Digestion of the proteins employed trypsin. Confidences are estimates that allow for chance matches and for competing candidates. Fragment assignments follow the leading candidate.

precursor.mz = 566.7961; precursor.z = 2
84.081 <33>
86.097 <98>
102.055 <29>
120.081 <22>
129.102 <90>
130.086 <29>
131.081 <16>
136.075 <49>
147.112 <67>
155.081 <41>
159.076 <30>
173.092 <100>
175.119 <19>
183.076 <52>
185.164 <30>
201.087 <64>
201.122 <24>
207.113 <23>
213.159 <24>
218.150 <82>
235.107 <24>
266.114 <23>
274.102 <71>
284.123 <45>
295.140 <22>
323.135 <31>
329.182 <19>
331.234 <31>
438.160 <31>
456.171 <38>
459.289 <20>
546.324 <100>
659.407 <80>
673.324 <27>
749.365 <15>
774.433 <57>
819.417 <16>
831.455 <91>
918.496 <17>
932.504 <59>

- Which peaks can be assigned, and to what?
  84.081 is Imm-K-NH3 | 86.097 is Imm-L/I | 102.055 is a1 | 129.102 is y1-H2O | 130.086 is y1-NH3 | 131.081 is TG-CO internal | 147.112 is y1 | 159.076 is TG internal | 173.092 is a2 | 183.076 is b2-H2O | 201.087 is b2 | 201.122 is y2-NH3 | 218.150 is y2 | 274.102 is TGD internal | 284.123 is b3-H2O | 329.182 is LSQ internal | 331.234 is y3 | 456.171 is b5-H2O | 459.289 is y4 | 546.324 is y5 | 659.407 is y6 | 774.433 is y7 | 831.455 is y8 | 932.504 is y9

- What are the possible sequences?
  EATGDLSQIAK
Confidence: 99%
Competing matches: none

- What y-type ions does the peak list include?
  y1, y2, y3, y4, y5, y6, y7, y8 and y9.

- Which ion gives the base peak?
  The identity of the m/z 546.324 peak is y5: the last 5 residues (SQIAK), charge 1+.